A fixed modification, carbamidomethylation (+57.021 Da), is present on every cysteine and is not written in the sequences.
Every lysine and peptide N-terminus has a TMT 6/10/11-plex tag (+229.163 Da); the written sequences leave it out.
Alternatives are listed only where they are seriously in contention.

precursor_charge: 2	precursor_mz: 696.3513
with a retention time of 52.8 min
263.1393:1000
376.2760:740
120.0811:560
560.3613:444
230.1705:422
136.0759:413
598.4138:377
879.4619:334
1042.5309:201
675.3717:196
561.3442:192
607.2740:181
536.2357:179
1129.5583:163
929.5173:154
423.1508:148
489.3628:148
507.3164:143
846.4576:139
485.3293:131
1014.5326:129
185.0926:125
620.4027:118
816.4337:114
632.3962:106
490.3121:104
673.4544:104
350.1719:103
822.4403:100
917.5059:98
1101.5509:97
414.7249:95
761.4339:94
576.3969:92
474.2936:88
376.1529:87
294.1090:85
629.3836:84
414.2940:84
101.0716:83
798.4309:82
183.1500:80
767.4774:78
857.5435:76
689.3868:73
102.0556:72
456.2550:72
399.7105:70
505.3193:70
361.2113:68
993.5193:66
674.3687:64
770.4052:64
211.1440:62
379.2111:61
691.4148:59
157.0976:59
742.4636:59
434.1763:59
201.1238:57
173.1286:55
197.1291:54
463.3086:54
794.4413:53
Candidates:
1) MLSGGFGYSPF: 99%
Calculated mass: 1390.6794 Da; Explained intensity: 39%; Bonds covered: 7 of 10; Species: Rattus norvegicus; Residues whose order the peaks leave open: S3-G5, P10-F11
Peak identities: 120.0811 -> imm(F), 136.0759 -> imm(Y), 230.1705 -> intact tag, 263.1393 -> y2, 350.1719 -> y3, 361.2113 -> b1, 474.2936 -> b2, 675.3717 -> b5, 794.4413 -> a6, 822.4403 -> b6, 879.4619 -> b7, 1014.5326 -> a8, 1042.5309 -> b8, 1129.5583 -> b9

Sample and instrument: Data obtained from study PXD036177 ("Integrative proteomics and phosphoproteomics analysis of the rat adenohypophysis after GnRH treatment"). The sample is from Rattus norvegicus. Sample conditions: material: adenohypophysis; multiplexed conditions: negative control and GnRH (gonadorelin) treated. The enzyme used for digestion was trypsin. Mass spectrometer: Q Exactive HF. Fragmentation method: HCD.